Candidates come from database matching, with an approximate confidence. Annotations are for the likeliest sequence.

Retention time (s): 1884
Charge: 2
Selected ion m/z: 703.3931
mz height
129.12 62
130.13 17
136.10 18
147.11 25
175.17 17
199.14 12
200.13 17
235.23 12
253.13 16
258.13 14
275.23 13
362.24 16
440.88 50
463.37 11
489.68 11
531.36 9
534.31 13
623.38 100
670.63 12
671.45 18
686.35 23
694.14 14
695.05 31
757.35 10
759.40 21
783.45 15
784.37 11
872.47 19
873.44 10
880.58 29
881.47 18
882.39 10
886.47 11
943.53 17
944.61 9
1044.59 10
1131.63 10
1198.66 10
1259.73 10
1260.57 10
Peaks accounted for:
* 147.11 = y1+
* 275.23 = y2+
* 362.24 = y3+
* 534.31 = y5+
* 759.40 = b6+
* 872.47 = b7+
* 943.53 = b8+
* 1044.59 = b9+
* 1131.63 = b10+
* 1259.73 = b11+
* 258.13 = y2-NH3+
* 253.13 = b2-H2O+
* 129.12 = a1+
* 873.44 = b7+ iso1
* 944.61 = b8+ iso1
* 1260.57 = b11+ iso1
Putative peptide: RNVELFIATSQK - 99%
Formula: C62H104N18O19
Calculated mass: 1404.7725 Da
Precursor error: -0.6 ppm
Explained intensity: 36%
Protein match: Condensin-2 complex subunit H2 (NCAPH2, Q6IBW4)
Species: Homo sapiens
Measured neutral mass: 1404.772 Da
Stretches of unproven order: R1-F6

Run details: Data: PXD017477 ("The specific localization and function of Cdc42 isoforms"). Source species: Homo sapiens. Experimental condition: strain: HEK; material: cell lysate; extract: GFP-Trap immunoprecipitation, on-bead trypsin/LysC digest; time: 2 days after transfection. Digestion of the proteins employed trypsin. Fragmentation: HCD; instrument: Orbitrap Fusion. Fragment masses are of low resolution, good to about 0.5 m/z.